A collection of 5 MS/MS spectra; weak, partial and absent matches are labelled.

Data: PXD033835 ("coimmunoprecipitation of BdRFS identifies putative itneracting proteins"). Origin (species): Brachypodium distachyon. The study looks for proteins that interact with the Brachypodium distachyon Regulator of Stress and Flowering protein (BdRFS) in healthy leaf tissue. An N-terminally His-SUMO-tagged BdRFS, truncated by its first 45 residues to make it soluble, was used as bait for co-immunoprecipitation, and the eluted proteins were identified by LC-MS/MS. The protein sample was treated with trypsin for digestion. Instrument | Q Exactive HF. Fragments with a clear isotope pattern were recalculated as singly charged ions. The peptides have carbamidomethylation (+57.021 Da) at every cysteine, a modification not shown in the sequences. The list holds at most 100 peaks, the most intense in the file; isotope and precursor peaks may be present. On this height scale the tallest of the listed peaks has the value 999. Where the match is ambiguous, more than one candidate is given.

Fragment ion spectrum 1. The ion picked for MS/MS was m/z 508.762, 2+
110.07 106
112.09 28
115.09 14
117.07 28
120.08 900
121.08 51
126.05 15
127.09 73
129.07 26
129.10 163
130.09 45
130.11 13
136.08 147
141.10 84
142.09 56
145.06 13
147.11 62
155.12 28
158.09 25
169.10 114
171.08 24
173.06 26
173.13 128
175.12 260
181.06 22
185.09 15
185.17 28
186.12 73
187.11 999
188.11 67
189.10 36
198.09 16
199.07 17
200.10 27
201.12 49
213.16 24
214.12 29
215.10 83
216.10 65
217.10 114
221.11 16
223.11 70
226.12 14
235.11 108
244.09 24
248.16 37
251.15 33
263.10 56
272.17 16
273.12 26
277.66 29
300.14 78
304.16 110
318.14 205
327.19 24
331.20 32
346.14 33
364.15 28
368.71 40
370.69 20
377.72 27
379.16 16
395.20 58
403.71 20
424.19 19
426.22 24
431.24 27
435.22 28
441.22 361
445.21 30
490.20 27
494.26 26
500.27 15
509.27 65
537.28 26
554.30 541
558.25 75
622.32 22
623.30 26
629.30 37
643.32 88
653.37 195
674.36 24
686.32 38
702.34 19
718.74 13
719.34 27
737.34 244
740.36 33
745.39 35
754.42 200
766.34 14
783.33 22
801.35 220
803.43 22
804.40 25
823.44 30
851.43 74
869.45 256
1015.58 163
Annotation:
175.12  y1 +R
304.16  y2 +E
441.22  y3 +H
554.30  y4 +I
277.66  y4++
653.37  y5 +V
327.19  y5++
754.42  y6 +T
377.72  y6++
869.45  y7 +S[+27.9949]
435.22  y7++
263.10  b2 +FS[+27.9949]
364.15  b3 +T
158.09  y1-NH3
424.19  y3-NH3
537.28  y4-NH3
368.71  y6-H2O++
851.43  y7-H2O
426.22  y7-H2O++
346.14  b3-H2O
445.21  b4-H2O
235.11  a2
173.13  internal TV-CO
185.17  internal VI-CO
201.12  internal TV
213.16  internal VI
251.15  internal IH
110.07  immonium H
112.09  immonium R-NH3
120.08  immonium F
121.08  immonium F isotope
Possible identities: {"FS[+27.9949]TVIHER": 0.90}

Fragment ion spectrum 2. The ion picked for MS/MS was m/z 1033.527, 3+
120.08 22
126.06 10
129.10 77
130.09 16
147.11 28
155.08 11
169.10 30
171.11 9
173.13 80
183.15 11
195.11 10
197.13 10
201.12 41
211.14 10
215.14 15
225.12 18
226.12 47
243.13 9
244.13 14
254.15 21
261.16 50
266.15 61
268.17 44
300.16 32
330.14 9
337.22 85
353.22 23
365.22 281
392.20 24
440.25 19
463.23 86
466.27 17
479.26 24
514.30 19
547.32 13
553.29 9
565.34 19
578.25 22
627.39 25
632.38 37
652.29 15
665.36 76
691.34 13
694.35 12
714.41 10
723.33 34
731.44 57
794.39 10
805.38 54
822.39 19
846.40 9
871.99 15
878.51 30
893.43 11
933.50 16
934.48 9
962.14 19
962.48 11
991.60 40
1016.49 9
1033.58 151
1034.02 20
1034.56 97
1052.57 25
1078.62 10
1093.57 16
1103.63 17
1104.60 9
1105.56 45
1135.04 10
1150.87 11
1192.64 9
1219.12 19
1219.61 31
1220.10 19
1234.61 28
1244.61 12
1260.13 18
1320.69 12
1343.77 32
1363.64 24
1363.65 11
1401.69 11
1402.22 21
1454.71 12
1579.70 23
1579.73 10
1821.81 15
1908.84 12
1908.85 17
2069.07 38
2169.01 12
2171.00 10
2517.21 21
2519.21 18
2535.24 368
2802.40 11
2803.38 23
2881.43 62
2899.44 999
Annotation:
147.11  y1 +K
261.16  y2 +N
392.20  y3 +M
463.23  y4 +A
578.25  y5 +N[+0.9840]
691.34  y6 +L
805.38  y7 +N
1219.12  y23++
201.12  b2 +TV
466.27  b5 +PPA
565.34  b6 +V
129.10  y1-H2O
130.09  y1-NH3
244.13  y2-NH3
2517.21  y24-NH3
2881.43  y28-NH3
547.32  b6-H2O
173.13  a2
120.08  immonium F
Possible identities: {"TVPPAVPAIVFLSGGQSEEEATLNLN[+0.9840]AMNK": 0.90}

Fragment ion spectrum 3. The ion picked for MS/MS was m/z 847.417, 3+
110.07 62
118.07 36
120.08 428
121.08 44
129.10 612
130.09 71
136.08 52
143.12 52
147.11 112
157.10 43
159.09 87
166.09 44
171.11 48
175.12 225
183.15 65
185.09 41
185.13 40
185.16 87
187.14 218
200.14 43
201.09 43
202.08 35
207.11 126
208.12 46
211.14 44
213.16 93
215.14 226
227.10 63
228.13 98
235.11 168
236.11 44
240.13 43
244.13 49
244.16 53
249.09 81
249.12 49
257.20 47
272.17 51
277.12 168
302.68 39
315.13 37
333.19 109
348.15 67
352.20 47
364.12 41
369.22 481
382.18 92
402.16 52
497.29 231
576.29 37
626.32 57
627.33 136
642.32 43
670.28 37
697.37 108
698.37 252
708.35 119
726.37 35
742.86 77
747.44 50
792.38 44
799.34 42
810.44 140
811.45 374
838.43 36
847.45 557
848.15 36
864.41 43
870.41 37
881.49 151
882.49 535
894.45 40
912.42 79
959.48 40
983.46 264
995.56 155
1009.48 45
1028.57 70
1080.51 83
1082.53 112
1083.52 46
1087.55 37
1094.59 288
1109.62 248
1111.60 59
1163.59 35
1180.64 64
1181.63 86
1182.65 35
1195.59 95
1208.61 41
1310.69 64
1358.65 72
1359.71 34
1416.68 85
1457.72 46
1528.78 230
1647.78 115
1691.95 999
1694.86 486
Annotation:
175.12  y1 +R
670.28  y5
799.34  y6 +E
912.42  y7 +L
983.46  y8 +A
1082.53  y9 +V
1195.59  y10 +I
215.14  b2 +TL
1457.72  b14
187.14  a2
110.07  immonium H
Possible identities: {"TLAENSGLDTQDVIVALENEHDR picked at isotope +1": 0.80}

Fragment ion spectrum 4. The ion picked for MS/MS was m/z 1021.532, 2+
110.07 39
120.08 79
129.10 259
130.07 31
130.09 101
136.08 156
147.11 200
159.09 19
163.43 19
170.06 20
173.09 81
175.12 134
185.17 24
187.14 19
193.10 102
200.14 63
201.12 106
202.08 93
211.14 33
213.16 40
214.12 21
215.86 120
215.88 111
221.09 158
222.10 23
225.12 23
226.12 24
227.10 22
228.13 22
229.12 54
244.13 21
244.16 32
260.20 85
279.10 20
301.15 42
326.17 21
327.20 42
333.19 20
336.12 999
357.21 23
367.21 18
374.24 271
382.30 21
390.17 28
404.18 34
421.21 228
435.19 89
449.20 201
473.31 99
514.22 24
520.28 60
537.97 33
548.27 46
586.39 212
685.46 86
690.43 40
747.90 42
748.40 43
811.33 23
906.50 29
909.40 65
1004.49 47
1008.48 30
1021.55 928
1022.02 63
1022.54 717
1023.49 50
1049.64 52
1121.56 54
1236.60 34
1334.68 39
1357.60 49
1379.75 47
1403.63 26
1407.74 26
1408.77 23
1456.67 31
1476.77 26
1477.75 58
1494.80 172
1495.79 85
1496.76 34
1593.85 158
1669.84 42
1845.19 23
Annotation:
147.11  y1 +K
260.20  y2 +L
374.24  y3 +N
473.31  y4 +V
586.39  y5 +L
685.46  y6 +V
1049.64  y9 +NHL
1379.75  y13
1494.80  y14 +S[+27.9949]
747.90  y14++
1593.85  y15 +V
221.09  b2 +GY
336.12  b3 +D
449.20  b4 +I
548.27  b5 +V
1357.60  b13
1456.67  b14 +V
129.10  y1-H2O
130.09  y1-NH3
357.21  y3-NH3
1476.77  y14-H2O
1477.75  y14-NH3
193.10  a2
421.21  a4
520.28  a5
185.17  internal IV-CO
200.14  internal NL-CO
201.12  internal DI-CO
213.16  internal IV
214.12  internal VN
228.13  internal NL
229.12  internal DI
279.10  internal YD
327.20  internal LVN
110.07  immonium H
136.08  immonium Y
222.10  b2 isotope
748.40  y14++ isotope
Possible identities: {"GYDIVS[+27.9949]GGTDNHLVLVNLK": 0.80, "GYDIVSGGT[+27.9949]DNHLVLVNLK": 0.10}

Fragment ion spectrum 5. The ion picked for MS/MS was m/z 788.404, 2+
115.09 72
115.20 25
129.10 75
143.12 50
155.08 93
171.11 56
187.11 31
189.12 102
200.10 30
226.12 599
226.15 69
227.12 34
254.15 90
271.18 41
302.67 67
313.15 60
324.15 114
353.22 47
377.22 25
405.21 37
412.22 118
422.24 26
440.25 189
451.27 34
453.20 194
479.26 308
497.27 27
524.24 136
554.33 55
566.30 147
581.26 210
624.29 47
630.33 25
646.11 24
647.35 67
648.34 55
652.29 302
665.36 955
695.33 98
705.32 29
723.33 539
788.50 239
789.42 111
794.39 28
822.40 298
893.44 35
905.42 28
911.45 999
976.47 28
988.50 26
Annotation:
189.12  y2 +VA
911.45  y10
187.11  b2 +VS
412.22  b4 +PQ
566.30  b6 +PG
665.36  b7 +V
988.50  b10 +PPE
171.11  y2-H2O
893.44  y10-H2O
647.35  b7-H2O
648.34  b7-NH3
200.10  internal AGA
254.15  internal PGV
313.15  internal SPQ
324.15  internal PPE
453.20  internal PPEE
479.26  internal PQPGV
524.24  internal PPEEA
581.26  internal PPEEAG
Possible identities: {"VSPQPGVPPEEAGAAVA": 0.90}